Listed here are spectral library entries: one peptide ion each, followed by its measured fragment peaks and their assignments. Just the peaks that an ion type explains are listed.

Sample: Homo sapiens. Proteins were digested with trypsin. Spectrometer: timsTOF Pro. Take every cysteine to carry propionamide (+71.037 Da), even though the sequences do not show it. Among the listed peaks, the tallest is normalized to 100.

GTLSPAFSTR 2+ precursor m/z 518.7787
254.153|9% "b3-H2O"
316.164|2% "int. PAF"
339.684|12% "y6++"
341.183|2% "b4-H2O"
346.171|4% "y3-NH3"
359.196|3% "b4"
363.199|6% "y3"
403.200|2% "int. SPAF"
493.241|2% "y4-NH3"
510.270|22% "y4"
581.304|27% "y5"
660.345|3% "y6-H2O"
661.333|12% "y6-NH3"
678.356|100% "y6"
747.374|4% "y7-H2O"
748.364|3% "y7-NH3"
761.381|12% "b8"
765.388|60% "y7"
860.460|3% "y8-H2O"
878.473|24% "y8"
Confidence in the match: 0.99

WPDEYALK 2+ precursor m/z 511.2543
260.201|8% "y2"
331.236|17% "y3"
342.130|20% "int. PDE"
418.218|9% "y7++"
479.179|8% "int. DEYA"
494.301|21% "y4"
502.738|4% "prec-NH3++"
505.195|13% "int. PDEY"
528.205|4% "b4"
576.230|36% "int. PDEYA"
605.335|7% "y5-H2O"
623.342|25% "y5"
689.317|16% "int. PDEYAL"
738.364|27% "y6"
835.421|100% "y7"
Confidence in the match: 0.99